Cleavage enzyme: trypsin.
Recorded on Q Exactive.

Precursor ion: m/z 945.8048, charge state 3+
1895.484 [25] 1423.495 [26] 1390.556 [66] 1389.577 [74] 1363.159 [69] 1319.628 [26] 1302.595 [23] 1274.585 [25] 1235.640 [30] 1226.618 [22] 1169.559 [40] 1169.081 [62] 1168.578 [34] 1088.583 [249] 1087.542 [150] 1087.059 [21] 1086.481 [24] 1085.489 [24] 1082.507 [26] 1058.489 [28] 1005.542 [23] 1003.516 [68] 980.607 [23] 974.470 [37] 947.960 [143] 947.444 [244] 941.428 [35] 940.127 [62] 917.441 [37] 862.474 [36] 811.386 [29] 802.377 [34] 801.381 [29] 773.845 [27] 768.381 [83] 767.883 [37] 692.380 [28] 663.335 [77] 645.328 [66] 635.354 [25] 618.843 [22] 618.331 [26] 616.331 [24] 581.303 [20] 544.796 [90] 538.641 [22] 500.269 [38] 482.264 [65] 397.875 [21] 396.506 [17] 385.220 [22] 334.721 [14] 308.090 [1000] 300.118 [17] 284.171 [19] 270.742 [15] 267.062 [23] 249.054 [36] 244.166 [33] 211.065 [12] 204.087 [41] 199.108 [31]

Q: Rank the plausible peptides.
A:
  TPTSLYPKDPNSPSDFPEGLGHITHK	99%

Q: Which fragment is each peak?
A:
1088.583,y10
544.796,y10^2
663.335,b6
1003.516,b9
645.328,b6-H2O
482.264,b5-H2O
1169.081,y21^2 iso1
940.127,prec-NH3^3
1169.559,b22^2
500.269,b5
767.883,y14^2
974.470,y18^2
862.474,y8
1168.578,y21^2
199.108,b2
1235.640,y11
692.380,y6
618.331,y11^2
635.354,y5
385.220,y3
284.171,y2
300.118,internal-PSD

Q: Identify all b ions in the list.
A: b2, b5, b6, b9 and b22.

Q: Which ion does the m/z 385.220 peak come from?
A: At m/z 385.220 the ion is y3, which denotes the last 3 residues (THK), charge 1+.